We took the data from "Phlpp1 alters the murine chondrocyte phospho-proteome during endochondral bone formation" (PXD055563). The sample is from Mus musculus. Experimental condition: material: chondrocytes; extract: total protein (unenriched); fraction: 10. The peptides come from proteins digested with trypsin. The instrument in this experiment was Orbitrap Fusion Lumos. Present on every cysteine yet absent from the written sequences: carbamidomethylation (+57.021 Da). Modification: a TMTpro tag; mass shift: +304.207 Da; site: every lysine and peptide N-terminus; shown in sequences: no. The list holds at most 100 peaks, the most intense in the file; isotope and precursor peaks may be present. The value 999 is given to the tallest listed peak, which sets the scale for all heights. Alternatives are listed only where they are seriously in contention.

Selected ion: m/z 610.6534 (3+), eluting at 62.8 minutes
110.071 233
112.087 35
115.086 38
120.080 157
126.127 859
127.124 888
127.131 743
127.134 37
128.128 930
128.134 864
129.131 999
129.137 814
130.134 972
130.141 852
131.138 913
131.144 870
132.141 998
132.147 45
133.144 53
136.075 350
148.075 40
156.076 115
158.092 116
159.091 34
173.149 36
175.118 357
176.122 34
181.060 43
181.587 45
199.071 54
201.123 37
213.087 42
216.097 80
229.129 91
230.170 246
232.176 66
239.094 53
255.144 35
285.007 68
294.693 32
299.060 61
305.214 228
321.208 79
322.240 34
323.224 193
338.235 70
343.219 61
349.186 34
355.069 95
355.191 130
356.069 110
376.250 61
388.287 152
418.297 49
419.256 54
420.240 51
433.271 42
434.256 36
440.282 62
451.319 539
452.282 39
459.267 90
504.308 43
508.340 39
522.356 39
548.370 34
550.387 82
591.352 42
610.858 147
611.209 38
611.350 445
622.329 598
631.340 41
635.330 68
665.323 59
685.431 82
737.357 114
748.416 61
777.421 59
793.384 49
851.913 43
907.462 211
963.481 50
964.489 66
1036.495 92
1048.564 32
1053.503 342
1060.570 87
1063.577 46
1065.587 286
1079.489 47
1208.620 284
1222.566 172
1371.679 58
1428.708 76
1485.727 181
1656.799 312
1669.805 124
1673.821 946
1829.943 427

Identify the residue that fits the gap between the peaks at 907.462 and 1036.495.
The step is 129.033; glutamate (E) has residue mass 129.043 and matches it.

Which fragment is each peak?
175.118 is y1+ +R, 459.267 is y5+, 622.329 is y6+ +Y, 737.357 is y7+ +D, 907.462 is y9+ +GL, 1036.495 is y10+ +E, 1222.566 is y12+ +GE, 452.282 is b1+ +F, 1208.620 is b8+, 1371.679 is b9+ +Y, 1428.708 is b10+ +G, 1485.727 is b11+ +G, 158.092 is y1-NH3+, 229.129 is y2-NH3+, 591.352 is b2-NH3+, 777.421 is b4-NH3+, 963.481 is b6-NH3+, 1829.943 is prec+, 112.087 is imm. R-NH3, 120.080 is imm. F, 136.075 is imm. Y, 305.214 is whole tag, 126.127 is reporter, 127.124 is reporter, 127.131 is reporter, 127.134 is reporter, 128.128 is reporter, 128.134 is reporter, 129.131 is reporter, 129.137 is reporter, 130.134 is reporter, 130.141 is reporter, 131.138 is reporter, 131.144 is reporter, 132.141 is reporter, 132.147 is reporter, 133.144 is reporter, 176.122 is y1+ isotope

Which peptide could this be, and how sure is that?
FRGEEGLDYGGVAR
Match probability: 0.99